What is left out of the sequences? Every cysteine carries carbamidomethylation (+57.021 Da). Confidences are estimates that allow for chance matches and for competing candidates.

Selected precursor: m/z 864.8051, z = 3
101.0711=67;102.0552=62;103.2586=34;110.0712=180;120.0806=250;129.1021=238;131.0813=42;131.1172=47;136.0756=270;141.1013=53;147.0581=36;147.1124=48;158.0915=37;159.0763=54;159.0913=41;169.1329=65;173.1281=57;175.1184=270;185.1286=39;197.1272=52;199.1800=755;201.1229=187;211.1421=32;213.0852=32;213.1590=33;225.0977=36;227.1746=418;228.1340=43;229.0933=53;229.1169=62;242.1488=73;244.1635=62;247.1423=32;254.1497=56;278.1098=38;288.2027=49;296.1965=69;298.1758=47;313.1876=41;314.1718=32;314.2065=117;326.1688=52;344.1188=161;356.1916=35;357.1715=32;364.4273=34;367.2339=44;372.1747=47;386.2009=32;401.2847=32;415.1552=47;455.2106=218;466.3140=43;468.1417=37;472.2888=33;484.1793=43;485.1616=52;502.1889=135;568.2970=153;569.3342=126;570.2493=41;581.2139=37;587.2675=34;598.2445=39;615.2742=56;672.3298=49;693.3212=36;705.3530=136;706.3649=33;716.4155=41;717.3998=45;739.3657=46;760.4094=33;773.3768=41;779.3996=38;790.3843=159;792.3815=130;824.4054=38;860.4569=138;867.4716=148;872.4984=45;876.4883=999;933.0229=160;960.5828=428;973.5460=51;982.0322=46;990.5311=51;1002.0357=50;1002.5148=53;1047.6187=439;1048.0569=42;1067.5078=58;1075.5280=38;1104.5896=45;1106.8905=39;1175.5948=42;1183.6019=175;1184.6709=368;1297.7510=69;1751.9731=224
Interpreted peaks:
mz,ion
175.1184,y1
288.2027,y2
401.2847,y3
960.5828,y8
1047.6187,y9
1184.6709,y10
1297.7510,y11
1751.9731,y15
876.4883,y15^2
933.0229,y16^2
990.5311,y17^2
1104.5896,y19^2
1183.6019,y21^2
227.1746,b2
314.2065,b3
158.0915,y1-17
472.2888,y8-17^2
867.4716,y15-18^2
982.0322,y17-17^2
296.1965,b3-18
367.2339,b4-18
824.4054,b8-17
199.1800,a2
131.0813,internal SA-28
159.0763,internal SA
169.1329,internal PV-28
173.1281,internal LS-28
197.1272,internal PV
201.1229,internal LS
211.1421,internal IP
225.0977,internal HS
229.0933,internal NN
229.1169,internal DI
326.1688,internal DIP
344.1188,internal NND
372.1747,internal EEI
386.2009,internal LSAN
415.1552,internal ANND
455.2106,internal PVEE
568.2970,internal PVEEI
705.3530,internal PVEEIH
102.0552,E immonium
110.0712,H immonium
120.0806,F immonium
Best match: ILSANNDIPVEEIHSPFTTILLR - 99%
PTMs: none | Chemical formula: C117H190N30O36 | Calculated mass: 2591.3959 Da | Share of listed intensity explained: 68% | Bonds covered: 13 of 22

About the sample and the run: Source organism: Homo sapiens. Conditions of this sample: material: ejaculated spermatozoa. Protease for the digest: trypsin. Fragmentation = HCD.